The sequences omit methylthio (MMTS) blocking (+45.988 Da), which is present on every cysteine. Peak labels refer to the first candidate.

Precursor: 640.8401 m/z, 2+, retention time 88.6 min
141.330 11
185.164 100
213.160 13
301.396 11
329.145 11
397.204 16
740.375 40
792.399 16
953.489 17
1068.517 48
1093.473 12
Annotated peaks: 185.164 a2, 213.160 b2, 329.145 int VDN, 397.204 y3, 740.375 y6, 953.489 y8, 1068.517 y9
Match: LVDNVTLESYK (probable, 90%)
Monoisotopic mass: 1279.6660 Da; Mass error: -0.3 ppm; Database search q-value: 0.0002; From protein: Signal recognition particle subunit SRP72 (SRP72, P38688); Measured neutral mass: 1279.666 Da; Order taken from the database: L1-V2, N4-V5, T6-E8, S9-K11

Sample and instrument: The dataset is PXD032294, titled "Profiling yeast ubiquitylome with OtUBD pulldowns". Species: Saccharomyces cerevisiae. Conditions of this sample: material: whole cell lysate, affinity pulldown eluate; medium: YPD; time: mid-exponential phase. Peptides were produced with trypsin as the protease. Spectra were acquired on Q Exactive.